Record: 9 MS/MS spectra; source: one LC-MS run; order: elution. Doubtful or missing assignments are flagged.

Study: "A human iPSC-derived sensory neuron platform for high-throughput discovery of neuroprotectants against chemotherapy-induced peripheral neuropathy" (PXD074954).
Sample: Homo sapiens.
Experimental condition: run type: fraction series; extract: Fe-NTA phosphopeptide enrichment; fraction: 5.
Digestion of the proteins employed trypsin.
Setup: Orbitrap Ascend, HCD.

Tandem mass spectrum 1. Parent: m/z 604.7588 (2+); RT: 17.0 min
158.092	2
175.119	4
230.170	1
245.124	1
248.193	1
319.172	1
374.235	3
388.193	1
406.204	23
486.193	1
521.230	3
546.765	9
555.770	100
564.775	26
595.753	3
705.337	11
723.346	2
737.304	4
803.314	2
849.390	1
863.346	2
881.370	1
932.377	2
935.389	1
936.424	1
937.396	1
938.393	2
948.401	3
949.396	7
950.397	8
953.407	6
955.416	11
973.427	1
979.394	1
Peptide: (+304.21)-S(+79.97)SEDSGSR
Confidence in the match: 0.98
Elemental formula: C37[13C]7H75N12[15N]2O23P; Precursor error: -1.0 ppm; Matched intensity: 63%; From protein: Rho GTPase-activating protein 21 (ARHGAP21, Q5T5U3)
Explained peaks:
158.092	2	y1-NH3
175.119	4	y1
230.170	1	?
245.124	1	y2-NH3
248.193	1	?
319.172	1	y3
374.235	3	?
388.193	1	y4-H2O
406.204	23	y4
486.193	1	?
521.230	3	y5
546.765	9	?
555.770	100	prec-H3PO4^2+
564.775	26	?
595.753	3	prec-H2O^2+
705.337	11	b4-H3PO4
723.346	2	?
737.304	4	y7
803.314	2	b4
849.390	1	b6-H3PO4
863.346	2	?
881.370	1	?
932.377	2	?
935.389	1	?
936.424	1	b7-H3PO4
937.396	1	?
938.393	2	?
948.401	3	?
949.396	7	?
950.397	8	?
953.407	6	?
955.416	11	?
973.427	1	?
979.394	1	?

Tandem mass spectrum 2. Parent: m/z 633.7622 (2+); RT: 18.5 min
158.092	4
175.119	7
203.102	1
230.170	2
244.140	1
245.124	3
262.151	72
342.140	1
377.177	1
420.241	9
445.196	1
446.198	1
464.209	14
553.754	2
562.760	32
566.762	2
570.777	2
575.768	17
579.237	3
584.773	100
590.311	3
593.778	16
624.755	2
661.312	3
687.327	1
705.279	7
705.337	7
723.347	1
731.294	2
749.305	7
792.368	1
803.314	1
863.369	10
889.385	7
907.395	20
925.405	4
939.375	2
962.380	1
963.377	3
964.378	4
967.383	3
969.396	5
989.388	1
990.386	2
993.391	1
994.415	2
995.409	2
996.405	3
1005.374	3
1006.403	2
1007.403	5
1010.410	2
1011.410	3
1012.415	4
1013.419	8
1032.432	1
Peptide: (+304.21)-DTS(+79.97)DSDSR
Confidence in the match: 0.55
Other possibilities: (+304.21)-DT(+79.97)SDSDSR [0.40]
From protein: Histone-lysine N-methyltransferase NSD3 (NSD3, Q9BZ95)
Explained peaks for the first candidate:
158.092	4	y1-NH3
175.119	7	y1
203.102	1	?
230.170	2	?
244.140	1	y2-H2O
245.124	3	y2-NH3
262.151	72	y2
342.140	1	?
377.177	1	y3
420.241	9	b1
445.196	1	?
446.198	1	y4-H2O
464.209	14	y4
553.754	2	?
562.760	32	?
566.762	2	?
570.777	2	?
575.768	17	?
579.237	3	y5
584.773	100	prec-H3PO4^2+
590.311	3	b3-H3PO4
593.778	16	?
624.755	2	prec-H2O^2+
661.312	3	?
687.327	1	?
705.279	7	?
705.337	7	b4-H3PO4
723.347	1	?
731.294	2	?
749.305	7	y7-H3PO4
792.368	1	b5-H3PO4
803.314	1	b4
863.369	10	?
889.385	7	?
907.395	20	b6-H3PO4
925.405	4	?
939.375	2	?
962.380	1	?
963.377	3	?
964.378	4	?
967.383	3	?
969.396	5	?
989.388	1	?
990.386	2	?
993.391	1	?
994.415	2	?
995.409	2	?
996.405	3	?
1005.374	3	b6
1006.403	2	?
1007.403	5	?
1010.410	2	?
1011.410	3	?
1012.415	4	?
1013.419	8	?
1032.432	1	?

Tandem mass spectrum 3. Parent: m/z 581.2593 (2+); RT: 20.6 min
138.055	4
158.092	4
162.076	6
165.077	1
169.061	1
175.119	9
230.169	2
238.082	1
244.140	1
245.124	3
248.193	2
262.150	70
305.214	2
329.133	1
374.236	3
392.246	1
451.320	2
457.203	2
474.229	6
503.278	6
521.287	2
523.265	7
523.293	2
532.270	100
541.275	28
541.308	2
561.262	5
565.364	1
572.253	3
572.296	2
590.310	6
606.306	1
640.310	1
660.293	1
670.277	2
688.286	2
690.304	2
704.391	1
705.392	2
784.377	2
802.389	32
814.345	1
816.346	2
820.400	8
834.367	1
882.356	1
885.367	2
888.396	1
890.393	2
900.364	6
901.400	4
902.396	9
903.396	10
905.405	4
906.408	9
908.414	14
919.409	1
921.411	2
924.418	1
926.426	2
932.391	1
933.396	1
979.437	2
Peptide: (+304.21)-S(+79.97)ESPDSR
Confidence in the match: 0.80
Other possibilities: (+304.21)-SES(+79.97)PDSR [0.15]
From protein: Krueppel-like factor 12 (KLF12, Q9Y4X4)
Explained peaks for the first candidate:
138.055	4	?
158.092	4	y1-NH3
162.076	6	?
165.077	1	?
169.061	1	?
175.119	9	y1
230.169	2	?
238.082	1	?
244.140	1	y2-H2O
245.124	3	y2-NH3
248.193	2	?
262.150	70	y2
305.214	2	intact tag
329.133	1	?
374.236	3	?
392.246	1	?
451.320	2	?
457.203	2	y4-NH3
474.229	6	y4
503.278	6	b2-H3PO4
521.287	2	?
523.265	7	?
523.293	2	?
532.270	100	prec-H3PO4^2+
541.275	28	?
541.308	2	?
561.262	5	y5
565.364	1	?
572.253	3	prec-H2O^2+
572.296	2	?
590.310	6	b3-H3PO4
606.306	1	?
640.310	1	?
660.293	1	a3
670.277	2	b3-H2O
688.286	2	b3
690.304	2	y6
704.391	1	?
705.392	2	?
784.377	2	?
802.389	32	b5-H3PO4
814.345	1	?
816.346	2	?
820.400	8	?
834.367	1	?
882.356	1	b5-H2O
885.367	2	?
888.396	1	?
890.393	2	?
900.364	6	b5
901.400	4	?
902.396	9	?
903.396	10	?
905.405	4	?
906.408	9	?
908.414	14	?
919.409	1	?
921.411	2	?
924.418	1	?
926.426	2	?
932.391	1	?
933.396	1	?
979.437	2	?

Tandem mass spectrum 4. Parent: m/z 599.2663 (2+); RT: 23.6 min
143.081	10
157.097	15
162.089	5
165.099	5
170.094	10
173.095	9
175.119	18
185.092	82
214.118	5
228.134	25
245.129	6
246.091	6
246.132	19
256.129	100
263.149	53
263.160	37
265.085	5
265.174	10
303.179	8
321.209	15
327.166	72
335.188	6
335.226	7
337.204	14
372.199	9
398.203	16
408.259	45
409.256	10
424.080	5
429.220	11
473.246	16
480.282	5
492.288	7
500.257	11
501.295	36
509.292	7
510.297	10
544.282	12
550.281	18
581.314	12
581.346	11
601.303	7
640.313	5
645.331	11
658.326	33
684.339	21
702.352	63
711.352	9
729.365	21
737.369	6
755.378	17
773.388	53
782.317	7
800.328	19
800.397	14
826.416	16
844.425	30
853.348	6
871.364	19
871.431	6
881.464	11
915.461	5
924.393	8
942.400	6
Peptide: (+42.01)-AAAAAGTATS(+79.97)QR
Confidence in the match: 0.90
Other possibilities: (+42.01)-AAAAAGTAT(+79.97)SQR [0.10]
Elemental formula: C44H77N16O21P; Precursor error: -0.5 ppm; Matched intensity: 54%; From protein: Protein SGT1 homolog (SUGT1, Q9Y2Z0)
Explained peaks for the first candidate:
143.081	10	int. AA
157.097	15	a2
162.089	5	?
165.099	5	?
170.094	10	?
173.095	9	?
175.119	18	y1
185.092	82	b2
214.118	5	int. AAA
228.134	25	a3
245.129	6	?
246.091	6	?
246.132	19	?
256.129	100	b3
263.149	53	?
263.160	37	?
265.085	5	?
265.174	10	?
303.179	8	y2
321.209	15	?
327.166	72	b4
335.188	6	?
335.226	7	?
337.204	14	?
372.199	9	y3-H3PO4
398.203	16	b5
408.259	45	?
409.256	10	?
424.080	5	?
429.220	11	?
473.246	16	y4-H3PO4
480.282	5	?
492.288	7	?
500.257	11	?
501.295	36	?
509.292	7	?
510.297	10	?
544.282	12	y5-H3PO4
550.281	18	prec-H3PO4^2+
581.314	12	?
581.346	11	?
601.303	7	?
640.313	5	?
645.331	11	y6-H3PO4
658.326	33	?
684.339	21	?
702.352	63	y7-H3PO4
711.352	9	?
729.365	21	?
737.369	6	?
755.378	17	?
773.388	53	y8-H3PO4
782.317	7	y7-H2O
800.328	19	y7
800.397	14	?
826.416	16	?
844.425	30	y9-H3PO4
853.348	6	y8-H2O
871.364	19	y8
871.431	6	?
881.464	11	?
915.461	5	y10-H3PO4
924.393	8	y9-H2O
942.400	6	y9

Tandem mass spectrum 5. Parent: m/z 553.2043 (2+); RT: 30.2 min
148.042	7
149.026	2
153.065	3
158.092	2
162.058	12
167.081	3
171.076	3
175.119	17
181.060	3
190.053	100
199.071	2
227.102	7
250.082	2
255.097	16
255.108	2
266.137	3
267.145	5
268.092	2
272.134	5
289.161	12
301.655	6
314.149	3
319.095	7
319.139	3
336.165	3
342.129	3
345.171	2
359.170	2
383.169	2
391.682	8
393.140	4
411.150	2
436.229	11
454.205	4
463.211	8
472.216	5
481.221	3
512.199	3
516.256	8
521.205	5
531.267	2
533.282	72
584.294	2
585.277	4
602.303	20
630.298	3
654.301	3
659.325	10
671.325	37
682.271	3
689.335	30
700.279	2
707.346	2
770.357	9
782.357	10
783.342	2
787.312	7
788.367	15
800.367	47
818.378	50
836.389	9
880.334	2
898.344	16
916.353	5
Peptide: (+42.01)-M(+15.99)ESS(+79.97)PFNR
Confidence in the match: 0.99
Elemental formula: C42H65N12O19PS; Precursor error: -0.6 ppm; Matched intensity: 63%; From protein: LIM domain and actin-binding protein 1 (LIMA1, Q9UHB6)
Explained peaks:
148.042	7	?
149.026	2	?
153.065	3	?
158.092	2	y1-NH3
162.058	12	a1
167.081	3	?
171.076	3	?
175.119	17	y1
181.060	3	?
190.053	100	b1
199.071	2	?
227.102	7	?
250.082	2	?
255.097	16	b2-CH4SO
255.108	2	?
266.137	3	?
267.145	5	y4^2+
268.092	2	?
272.134	5	y2-NH3
289.161	12	y2
301.655	6	y5-H3PO4^2+
314.149	3	?
319.095	7	b2
319.139	3	?
336.165	3	?
342.129	3	y5-NH3^2+
345.171	2	y6-H3PO4^2+
359.170	2	int. PFN
383.169	2	?
391.682	8	?
393.140	4	?
411.150	2	?
436.229	11	y3
454.205	4	?
463.211	8	?
472.216	5	?
481.221	3	?
512.199	3	?
516.256	8	y4-NH3
521.205	5	prec-CH4SO^2+
531.267	2	?
533.282	72	y4
584.294	2	?
585.277	4	?
602.303	20	y5-H3PO4
630.298	3	?
654.301	3	?
659.325	10	?
671.325	37	?
682.271	3	y5-H2O
689.335	30	y6-H3PO4
700.279	2	y5
707.346	2	?
770.357	9	?
782.357	10	?
783.342	2	?
787.312	7	y6
788.367	15	?
800.367	47	?
818.378	50	y7-H3PO4
836.389	9	?
880.334	2	?
898.344	16	y7-H2O
916.353	5	y7

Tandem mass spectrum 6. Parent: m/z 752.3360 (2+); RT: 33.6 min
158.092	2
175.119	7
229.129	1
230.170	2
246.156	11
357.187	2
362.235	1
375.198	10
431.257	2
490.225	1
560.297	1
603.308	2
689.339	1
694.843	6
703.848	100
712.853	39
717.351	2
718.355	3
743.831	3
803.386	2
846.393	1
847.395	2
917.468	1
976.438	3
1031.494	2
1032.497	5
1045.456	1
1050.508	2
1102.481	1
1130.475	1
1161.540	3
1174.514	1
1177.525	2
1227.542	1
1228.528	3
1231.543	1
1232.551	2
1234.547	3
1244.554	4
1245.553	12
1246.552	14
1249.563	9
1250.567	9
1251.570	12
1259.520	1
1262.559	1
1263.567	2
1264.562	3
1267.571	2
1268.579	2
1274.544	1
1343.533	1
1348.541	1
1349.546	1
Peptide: (+304.21)-GS(+79.97)EENLDEAR
Confidence in the match: 0.99
Elemental formula: C51[13C]7H96N15[15N]2O27P; Precursor error: -0.0 ppm; Matched intensity: 16%; From protein: Alpha-adducin (ADD1, P35611)
Explained peaks:
158.092	2	y1-NH3
175.119	7	y1
229.129	1	y2-NH3
230.170	2	?
246.156	11	y2
357.187	2	y3-H2O
362.235	1	b1
375.198	10	y3
431.257	2	b2-H3PO4
490.225	1	y4
560.297	1	b3-H3PO4
603.308	2	y5
689.339	1	b4-H3PO4
694.843	6	?
703.848	100	?
712.853	39	?
717.351	2	y6
718.355	3	?
743.831	3	?
803.386	2	b5-H3PO4
846.393	1	y7
847.395	2	?
917.468	1	?
976.438	3	?
1031.494	2	b7-H3PO4
1032.497	5	?
1045.456	1	?
1050.508	2	?
1102.481	1	?
1130.475	1	?
1161.540	3	?
1174.514	1	?
1177.525	2	?
1227.542	1	?
1228.528	3	?
1231.543	1	?
1232.551	2	?
1234.547	3	?
1244.554	4	?
1245.553	12	?
1246.552	14	?
1249.563	9	?
1250.567	9	?
1251.570	12	?
1259.520	1	?
1262.559	1	?
1263.567	2	?
1264.562	3	?
1267.571	2	?
1268.579	2	?
1274.544	1	?
1343.533	1	?
1348.541	1	?
1349.546	1	?

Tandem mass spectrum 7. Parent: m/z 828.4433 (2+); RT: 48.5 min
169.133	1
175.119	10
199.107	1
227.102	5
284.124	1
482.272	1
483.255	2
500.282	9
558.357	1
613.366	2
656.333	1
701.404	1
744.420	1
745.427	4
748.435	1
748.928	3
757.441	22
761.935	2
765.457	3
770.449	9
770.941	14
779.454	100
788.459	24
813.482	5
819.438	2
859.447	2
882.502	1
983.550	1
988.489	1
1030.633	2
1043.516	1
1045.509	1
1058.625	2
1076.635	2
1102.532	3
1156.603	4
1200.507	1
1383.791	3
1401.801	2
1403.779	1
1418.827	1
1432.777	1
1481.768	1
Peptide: (+304.21)-NRTS(+79.97)SIIPVER
Confidence in the match: 0.90
Other possibilities: (+304.21)-NRT(+79.97)SSIIPVER [0.05]
Elemental formula: C61[13C]7H120N19[15N]2O24P; Precursor error: -0.5 ppm; Matched intensity: 58%; From protein: Receptor-type tyrosine-protein phosphatase zeta (PTPRZ1, P23471)
Explained peaks for the first candidate:
169.133	1	?
175.119	10	y1
199.107	1	?
227.102	5	?
284.124	1	?
482.272	1	y4-H2O
483.255	2	y4-NH3
500.282	9	y4
558.357	1	?
613.366	2	y5
656.333	1	?
701.404	1	?
744.420	1	?
745.427	4	b4-H3PO4
748.435	1	?
748.928	3	?
757.441	22	?
761.935	2	?
765.457	3	?
770.449	9	?
770.941	14	?
779.454	100	prec-H3PO4^2+
788.459	24	?
813.482	5	y7
819.438	2	prec-H2O^2+
859.447	2	?
882.502	1	y8-H3PO4
983.550	1	y9-H3PO4
988.489	1	?
1030.633	2	?
1043.516	1	b6
1045.509	1	?
1058.625	2	b7-H3PO4
1076.635	2	?
1102.532	3	?
1156.603	4	b7
1200.507	1	?
1383.791	3	b10-H3PO4
1401.801	2	?
1403.779	1	?
1418.827	1	?
1432.777	1	?
1481.768	1	b10

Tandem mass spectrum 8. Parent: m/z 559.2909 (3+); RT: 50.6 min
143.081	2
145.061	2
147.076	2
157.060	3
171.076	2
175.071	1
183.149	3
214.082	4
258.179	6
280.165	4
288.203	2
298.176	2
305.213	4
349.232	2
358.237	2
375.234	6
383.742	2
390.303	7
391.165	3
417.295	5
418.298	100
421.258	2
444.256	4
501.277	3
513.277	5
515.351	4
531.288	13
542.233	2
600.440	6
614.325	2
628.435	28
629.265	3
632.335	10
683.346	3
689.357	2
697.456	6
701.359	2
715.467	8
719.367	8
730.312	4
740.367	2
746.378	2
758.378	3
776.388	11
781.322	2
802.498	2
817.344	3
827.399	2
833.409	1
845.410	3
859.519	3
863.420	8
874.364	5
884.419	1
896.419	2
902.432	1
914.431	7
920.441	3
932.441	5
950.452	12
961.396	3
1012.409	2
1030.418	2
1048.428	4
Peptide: (+304.21)-LPISSGSTSS(+79.97)SRI
Confidence in the match: 0.85
Other possibilities: (+304.21)-LPISSGSTSSS(+79.97)RI [0.10]
Elemental formula: C61[13C]7H120N17[15N]2O27P; Precursor error: -0.3 ppm; Matched intensity: 77%; From protein: Adhesion G-protein coupled receptor G1 (ADGRG1, Q9Y653)
Explained peaks for the first candidate:
143.081	2	?
145.061	2	int. SG
147.076	2	int. SS-CO
157.060	3	int. SS-H2O
171.076	2	?
175.071	1	int. SS
183.149	3	?
214.082	4	?
258.179	6	?
280.165	4	int. PIS-H2O
288.203	2	y2
298.176	2	int. PIS
305.213	4	intact tag
349.232	2	?
358.237	2	?
375.234	6	y3
383.742	2	?
390.303	7	a1
391.165	3	?
417.295	5	?
418.298	100	b1
421.258	2	?
444.256	4	y4-H3PO4
501.277	3	?
513.277	5	?
515.351	4	b2
531.288	13	y5-H3PO4
542.233	2	y4
600.440	6	a3
614.325	2	?
628.435	28	b3
629.265	3	y5
632.335	10	y6-H3PO4
683.346	3	?
689.357	2	?
697.456	6	b4-H2O
701.359	2	?
715.467	8	b4
719.367	8	y7-H3PO4
730.312	4	y6
740.367	2	?
746.378	2	?
758.378	3	?
776.388	11	y8-H3PO4
781.322	2	?
802.498	2	b5
817.344	3	y7
827.399	2	?
833.409	1	?
845.410	3	?
859.519	3	b6
863.420	8	y9-H3PO4
874.364	5	y8
884.419	1	?
896.419	2	?
902.432	1	?
914.431	7	?
920.441	3	?
932.441	5	?
950.452	12	y10-H3PO4
961.396	3	y9
1012.409	2	?
1030.418	2	y10-H2O
1048.428	4	y10

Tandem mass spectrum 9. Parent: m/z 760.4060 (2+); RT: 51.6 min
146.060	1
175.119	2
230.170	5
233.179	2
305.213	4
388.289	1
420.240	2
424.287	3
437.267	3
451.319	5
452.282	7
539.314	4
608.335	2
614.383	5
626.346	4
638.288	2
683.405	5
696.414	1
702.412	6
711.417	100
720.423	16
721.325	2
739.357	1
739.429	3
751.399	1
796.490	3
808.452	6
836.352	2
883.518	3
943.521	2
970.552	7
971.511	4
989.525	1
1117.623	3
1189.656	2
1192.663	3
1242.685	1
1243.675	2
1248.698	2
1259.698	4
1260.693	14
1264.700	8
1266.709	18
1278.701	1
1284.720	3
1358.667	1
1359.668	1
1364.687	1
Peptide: (+304.21)-FSSLS(+79.97)YK(+304.21)
Confidence in the match: 0.99
Elemental formula: C55[13C]14H109N10[15N]4O21P; Precursor error: -0.4 ppm; Matched intensity: 60%; From protein: Phosphoprotein associated with glycosphingolipid-enriched microdomains 1 (PAG1, Q9NWQ8)
Explained peaks:
146.060	1	?
175.119	2	?
230.170	5	?
233.179	2	?
305.213	4	intact tag
388.289	1	?
420.240	2	?
424.287	3	a1
437.267	3	?
451.319	5	y1
452.282	7	b1
539.314	4	b2
608.335	2	b3-H2O
614.383	5	y2
626.346	4	b3
638.288	2	?
683.405	5	y3-H3PO4
696.414	1	?
702.412	6	?
711.417	100	prec-H3PO4^2+
720.423	16	?
721.325	2	?
739.357	1	?
739.429	3	b4
751.399	1	prec-H2O^2+
796.490	3	y4-H3PO4
808.452	6	b5-H3PO4
836.352	2	?
883.518	3	y5-H3PO4
943.521	2	?
970.552	7	y6-H3PO4
971.511	4	b6-H3PO4
989.525	1	?
1117.623	3	?
1189.656	2	?
1192.663	3	?
1242.685	1	?
1243.675	2	?
1248.698	2	?
1259.698	4	?
1260.693	14	?
1264.700	8	?
1266.709	18	?
1278.701	1	?
1284.720	3	?
1358.667	1	?
1359.668	1	?
1364.687	1	?